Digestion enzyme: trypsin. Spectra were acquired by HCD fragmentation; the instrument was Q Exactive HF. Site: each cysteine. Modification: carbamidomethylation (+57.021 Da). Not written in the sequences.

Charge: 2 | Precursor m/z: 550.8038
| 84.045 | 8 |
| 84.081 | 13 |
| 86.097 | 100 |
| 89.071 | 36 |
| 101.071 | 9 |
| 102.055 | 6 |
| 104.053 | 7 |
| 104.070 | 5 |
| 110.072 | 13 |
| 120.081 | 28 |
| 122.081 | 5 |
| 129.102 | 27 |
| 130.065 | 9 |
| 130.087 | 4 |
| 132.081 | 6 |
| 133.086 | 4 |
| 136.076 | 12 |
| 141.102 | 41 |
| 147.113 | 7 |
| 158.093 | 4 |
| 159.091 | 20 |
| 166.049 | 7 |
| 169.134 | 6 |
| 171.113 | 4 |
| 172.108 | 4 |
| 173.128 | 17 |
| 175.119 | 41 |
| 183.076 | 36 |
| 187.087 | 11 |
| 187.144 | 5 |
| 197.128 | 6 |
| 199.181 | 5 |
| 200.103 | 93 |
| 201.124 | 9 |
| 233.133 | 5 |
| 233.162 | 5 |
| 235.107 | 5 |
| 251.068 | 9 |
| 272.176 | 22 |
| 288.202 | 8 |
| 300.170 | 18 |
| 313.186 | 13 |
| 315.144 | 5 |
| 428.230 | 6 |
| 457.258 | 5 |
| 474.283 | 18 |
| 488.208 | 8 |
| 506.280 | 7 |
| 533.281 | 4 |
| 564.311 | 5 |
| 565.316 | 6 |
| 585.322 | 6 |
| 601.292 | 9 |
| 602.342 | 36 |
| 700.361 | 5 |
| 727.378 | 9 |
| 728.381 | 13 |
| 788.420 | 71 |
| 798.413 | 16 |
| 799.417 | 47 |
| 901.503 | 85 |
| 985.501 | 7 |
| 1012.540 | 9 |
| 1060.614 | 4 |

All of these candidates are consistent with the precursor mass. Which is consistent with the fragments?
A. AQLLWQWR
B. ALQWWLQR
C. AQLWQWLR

C.

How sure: secure
Fragment ions:
- immonium L/I, 86.097
- b2, 200.103
- y6, 901.503
- y5, 788.420
- y1, 175.119
- y4, 602.342
- b2-NH3, 183.076
- int(LW-CO), 272.176
- immonium W, 159.091
- y3, 474.283
- int(LW), 300.170
- b3, 313.186
- y7-NH3, 1012.540
- immonium Q, 101.071
- y2, 288.202
- immonium Q-NH3, 84.045
- int(QLW), 428.230
- y3-NH3, 457.258
- int(WQ), 315.144
- a2, 172.108
- y1-NH3, 158.093